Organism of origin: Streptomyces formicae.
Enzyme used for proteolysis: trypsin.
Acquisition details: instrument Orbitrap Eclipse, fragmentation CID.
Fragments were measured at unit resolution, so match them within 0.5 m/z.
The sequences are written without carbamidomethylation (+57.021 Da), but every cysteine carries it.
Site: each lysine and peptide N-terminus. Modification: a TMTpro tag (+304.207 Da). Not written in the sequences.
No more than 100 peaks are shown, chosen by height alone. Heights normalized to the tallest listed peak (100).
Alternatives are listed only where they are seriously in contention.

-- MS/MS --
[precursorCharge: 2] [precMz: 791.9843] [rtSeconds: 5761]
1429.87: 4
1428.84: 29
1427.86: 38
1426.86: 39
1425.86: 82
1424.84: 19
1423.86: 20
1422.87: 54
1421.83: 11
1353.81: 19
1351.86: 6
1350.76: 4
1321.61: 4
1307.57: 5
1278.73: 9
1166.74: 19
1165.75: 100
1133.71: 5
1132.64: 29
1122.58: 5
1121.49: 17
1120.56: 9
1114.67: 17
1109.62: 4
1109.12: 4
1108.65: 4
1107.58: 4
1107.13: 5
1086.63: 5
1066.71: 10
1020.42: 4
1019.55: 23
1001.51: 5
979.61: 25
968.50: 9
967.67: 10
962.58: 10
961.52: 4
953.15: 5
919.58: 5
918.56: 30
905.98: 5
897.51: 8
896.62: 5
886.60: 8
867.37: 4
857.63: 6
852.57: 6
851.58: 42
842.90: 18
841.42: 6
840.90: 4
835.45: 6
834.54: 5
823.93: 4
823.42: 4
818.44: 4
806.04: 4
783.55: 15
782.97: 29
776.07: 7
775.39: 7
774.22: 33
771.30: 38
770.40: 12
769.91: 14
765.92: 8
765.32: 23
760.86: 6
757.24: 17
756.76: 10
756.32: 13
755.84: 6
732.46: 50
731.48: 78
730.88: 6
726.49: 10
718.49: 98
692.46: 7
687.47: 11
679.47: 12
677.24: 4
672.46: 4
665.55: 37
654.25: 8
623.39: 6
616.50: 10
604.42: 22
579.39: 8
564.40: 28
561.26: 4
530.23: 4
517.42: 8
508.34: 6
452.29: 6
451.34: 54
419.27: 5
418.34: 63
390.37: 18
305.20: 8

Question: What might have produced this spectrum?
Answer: IWQWTLK
Certainty: 99%

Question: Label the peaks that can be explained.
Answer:
451.34,y1
564.40,y2
665.55,y3
851.58,y4
979.61,y5
1165.75,y6
418.34,b1
604.42,b2
918.56,b4
1019.55,b5
1132.64,b6
834.54,y4-NH3
961.52,y5-H2O
962.58,y5-NH3
1001.51,b5-H2O
1114.67,b6-H2O
390.37,a1
782.97,p-H2O 2+
419.27,b1 M+1
452.29,y1 M+1
852.57,y4 M+1
919.58,b4 M+1
1020.42,b5 M+1
1133.71,b6 M+1
1166.74,y6 M+1